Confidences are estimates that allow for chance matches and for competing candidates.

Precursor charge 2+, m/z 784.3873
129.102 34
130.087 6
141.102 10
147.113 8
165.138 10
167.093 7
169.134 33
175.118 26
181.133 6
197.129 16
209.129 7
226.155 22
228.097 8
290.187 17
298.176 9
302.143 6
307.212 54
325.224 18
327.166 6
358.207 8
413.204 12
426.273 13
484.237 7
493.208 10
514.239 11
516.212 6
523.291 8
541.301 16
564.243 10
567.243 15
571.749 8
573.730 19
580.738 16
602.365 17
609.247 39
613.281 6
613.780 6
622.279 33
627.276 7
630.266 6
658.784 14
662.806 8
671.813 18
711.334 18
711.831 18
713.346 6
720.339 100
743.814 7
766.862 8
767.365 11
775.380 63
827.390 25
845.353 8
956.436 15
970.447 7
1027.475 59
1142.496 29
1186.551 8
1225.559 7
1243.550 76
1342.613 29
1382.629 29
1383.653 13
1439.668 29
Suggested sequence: KPVTDAENC[Carbamidomethyl]H[Carbamidomethyl]LAR (moderate, 70%)
Interpreted peaks: int(PV-CO) = 169.13 | y1 = 175.12 | int(PV) = 197.13 | b2-NH3 = 209.13 | b2 = 226.16 | int(PVT) = 298.18 | b3-H2O = 307.21 | b3 = 325.22 | int(PVTD) = 413.20 | b4 = 426.27 | int(PVTDA) = 484.24 | y8²⁺ = 514.24 | b5-H2O = 523.29 | b5 = 541.30 | y9²⁺ = 571.75 | y10-H2O²⁺ = 613.28 | y10-H2O²⁺ iso1 = 613.78 | y10²⁺ = 622.28 | y11-H2O²⁺ = 662.81 | y11²⁺ = 671.81 | y12-H2O²⁺ = 711.33 | y12-NH3²⁺ = 711.83 | y5 = 713.35 | y12²⁺ = 720.34 | precursor-H2O²⁺ = 775.38 | y6 = 827.39 | y7 = 956.44 | y8 = 1027.48 | y9 = 1142.50 | y10 = 1243.55 | y11 = 1342.61 | y12 = 1439.67

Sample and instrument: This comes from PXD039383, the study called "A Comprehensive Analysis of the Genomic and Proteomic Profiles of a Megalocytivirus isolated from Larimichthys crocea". The origin of the sample is Megalocytivirus sp. Sample details: strain: FD201807; material: supernatant of virus-infected cells; genome: OQ475017. The sample was digested using trypsin. Instrument = Q Exactive HF; fragmentation = HCD.